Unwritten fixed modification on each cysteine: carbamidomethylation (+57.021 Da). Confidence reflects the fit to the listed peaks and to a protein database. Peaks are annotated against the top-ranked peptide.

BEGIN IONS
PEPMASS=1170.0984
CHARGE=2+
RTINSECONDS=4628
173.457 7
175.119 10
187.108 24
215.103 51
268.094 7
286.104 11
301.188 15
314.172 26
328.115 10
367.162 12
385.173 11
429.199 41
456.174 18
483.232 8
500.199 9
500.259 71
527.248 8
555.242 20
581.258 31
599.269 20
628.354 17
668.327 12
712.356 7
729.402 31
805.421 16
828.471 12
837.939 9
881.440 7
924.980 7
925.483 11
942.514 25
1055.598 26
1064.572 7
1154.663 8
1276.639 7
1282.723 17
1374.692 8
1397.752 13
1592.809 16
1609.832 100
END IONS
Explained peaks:
175.119  y1
500.259  y4
628.354  y5
729.402  y6
828.471  y7
942.514  y8
1055.598  y9
1154.663  y10
1282.723  y11
1397.752  y12
1609.832  y14
805.421  y14^2
215.103  b2
314.172  b3
429.199  b4
483.232  y4-NH3
925.483  y8-NH3
599.269  b6-H2O
712.356  b7-H2O
187.108  a2
328.115  PDD internal
456.174  PDDQ internal
555.242  PDDQV internal
668.327  PDDQVI internal
Match: DVVDSTIPDDQVINVTKPNNR, 99%
Mods: none
Chemical formula: C98H163N29O37
Theoretical neutral mass: 2338.1765 Da
Precursor neutral mass: 2338.182 Da

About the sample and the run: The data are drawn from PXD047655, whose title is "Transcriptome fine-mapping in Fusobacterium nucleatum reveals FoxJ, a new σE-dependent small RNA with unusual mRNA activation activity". This one is from Fusobacterium nucleatum subsp. nucleatum ATCC 23726. Recorded for this sample: strain: ATCC 23726; material: cells; genome: NZ_CP028109.1. Enzyme used for proteolysis: trypsin. Acquisition: HCD on Orbitrap Fusion.